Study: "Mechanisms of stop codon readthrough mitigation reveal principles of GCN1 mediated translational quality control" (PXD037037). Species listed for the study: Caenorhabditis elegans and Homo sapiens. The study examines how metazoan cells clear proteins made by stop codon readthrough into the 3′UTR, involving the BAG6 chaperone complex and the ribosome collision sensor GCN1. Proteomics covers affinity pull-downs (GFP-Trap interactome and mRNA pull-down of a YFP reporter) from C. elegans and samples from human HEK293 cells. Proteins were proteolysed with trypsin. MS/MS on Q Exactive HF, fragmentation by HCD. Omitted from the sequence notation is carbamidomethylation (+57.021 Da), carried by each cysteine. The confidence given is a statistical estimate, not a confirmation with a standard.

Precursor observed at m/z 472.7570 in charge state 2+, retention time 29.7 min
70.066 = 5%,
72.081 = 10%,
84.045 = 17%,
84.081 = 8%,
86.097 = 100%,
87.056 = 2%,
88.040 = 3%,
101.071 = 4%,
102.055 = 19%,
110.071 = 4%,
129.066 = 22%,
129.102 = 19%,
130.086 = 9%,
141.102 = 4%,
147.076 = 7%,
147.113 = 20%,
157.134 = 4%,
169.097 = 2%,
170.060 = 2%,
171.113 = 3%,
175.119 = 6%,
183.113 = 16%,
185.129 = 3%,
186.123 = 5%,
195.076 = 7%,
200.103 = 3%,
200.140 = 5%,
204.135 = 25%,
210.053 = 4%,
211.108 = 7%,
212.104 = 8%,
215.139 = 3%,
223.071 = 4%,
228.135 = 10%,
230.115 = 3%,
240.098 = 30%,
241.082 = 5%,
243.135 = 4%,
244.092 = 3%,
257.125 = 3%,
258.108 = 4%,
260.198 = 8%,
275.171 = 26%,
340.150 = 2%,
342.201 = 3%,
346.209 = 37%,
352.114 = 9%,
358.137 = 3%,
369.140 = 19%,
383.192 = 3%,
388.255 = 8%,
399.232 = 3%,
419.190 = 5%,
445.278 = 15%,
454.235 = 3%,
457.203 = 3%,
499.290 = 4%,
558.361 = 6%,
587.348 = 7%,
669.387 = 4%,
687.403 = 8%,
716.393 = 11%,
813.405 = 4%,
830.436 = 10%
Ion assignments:
* 147.113 = y1 +K
* 204.135 = y2 +G
* 275.171 = y3 +A
* 346.209 = y4 +A
* 445.278 = y5 +V
* 558.361 = y6 +L
* 687.403 = y7 +E
* 258.108 = b2 +EQ
* 129.102 = y1-H2O
* 130.086 = y1-NH3
* 186.123 = y2-H2O
* 669.387 = y7-H2O
* 399.232 = y8-H2O^2
* 240.098 = b2-H2O
* 241.082 = b2-NH3
* 369.140 = b3-H2O
* 102.055 = a1
* 230.115 = a2
* 129.066 = int(AG)
* 171.113 = int(VA)
* 200.103 = int(AAG)
* 215.139 = int(EL-CO)
* 243.135 = int(EL)
* 342.201 = int(ELV)
* 72.081 = imm V
* 84.045 = imm E-H2O
* 84.081 = imm K-NH3
* 86.097 = imm L/I
* 101.071 = imm Q
Interpretation: EQELVAAGK (confidence 0.99)
PTMs: none
Chemical formula: C40H69N11O15
Monoisotopic mass: 943.4975 Da
Precursor mass error: +2.1 ppm
Explained intensity: 69%
Backbone bonds with an ion: 7 of 8
Protein match: Ribosome-binding protein 1 (tcc-1, Q9GRZ9)
Taxon: Caenorhabditis elegans
Neutral mass: 943.499 Da